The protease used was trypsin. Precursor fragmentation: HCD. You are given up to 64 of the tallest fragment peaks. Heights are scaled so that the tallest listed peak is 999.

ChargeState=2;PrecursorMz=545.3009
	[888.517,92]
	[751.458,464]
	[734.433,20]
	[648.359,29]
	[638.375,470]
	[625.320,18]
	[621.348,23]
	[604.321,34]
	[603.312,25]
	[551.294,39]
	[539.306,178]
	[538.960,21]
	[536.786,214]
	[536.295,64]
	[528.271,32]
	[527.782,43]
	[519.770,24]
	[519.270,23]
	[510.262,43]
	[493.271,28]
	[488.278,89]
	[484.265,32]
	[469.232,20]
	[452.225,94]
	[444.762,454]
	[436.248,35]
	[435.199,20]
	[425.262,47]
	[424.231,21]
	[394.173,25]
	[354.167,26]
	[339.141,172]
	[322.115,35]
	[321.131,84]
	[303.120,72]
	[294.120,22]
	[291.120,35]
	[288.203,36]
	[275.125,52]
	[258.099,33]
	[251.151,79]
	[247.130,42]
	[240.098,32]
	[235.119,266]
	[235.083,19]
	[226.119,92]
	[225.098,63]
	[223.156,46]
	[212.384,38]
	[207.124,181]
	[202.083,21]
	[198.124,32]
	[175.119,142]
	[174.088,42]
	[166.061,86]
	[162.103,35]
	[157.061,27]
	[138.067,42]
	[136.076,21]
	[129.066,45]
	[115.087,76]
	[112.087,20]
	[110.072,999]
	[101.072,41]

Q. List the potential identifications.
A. NSHLVNHLR - secure

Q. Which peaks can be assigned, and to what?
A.
- imm(H), 110.07
- imm(R-NH3), 112.09
- a2, 174.09
- y1, 175.12
- b2, 202.08
- internal-HL-CO, 223.16
- internal-SH, 225.10
- internal-HL, 251.15
- y2, 288.20
- b3-H2O, 321.13
- b3-NH3, 322.12
- b3, 339.14
- a4, 424.23
- y3, 425.26
- b4-NH3, 435.20
- y7-NH3++, 436.25
- y7++, 444.76
- b4, 452.23
- y8++, 488.28
- precursor-H2O++, 536.30
- precursor-NH3++, 536.79
- y4, 539.31
- b5, 551.29
- y5-NH3, 621.35
- y5, 638.38
- y6-NH3, 734.43
- y6, 751.46
- y7, 888.52

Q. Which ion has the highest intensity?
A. The m/z 110.072 peak is imm(H), meaning the immonium ion of histidine.

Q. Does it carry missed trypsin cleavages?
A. None.

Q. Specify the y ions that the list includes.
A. y1, y2, y3, y4, y5, y6, y7 and y8.

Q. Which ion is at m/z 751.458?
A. The peak at m/z 751.458 is assigned to y6, which represents the last 6 residues (LVNHLR), charge 1+.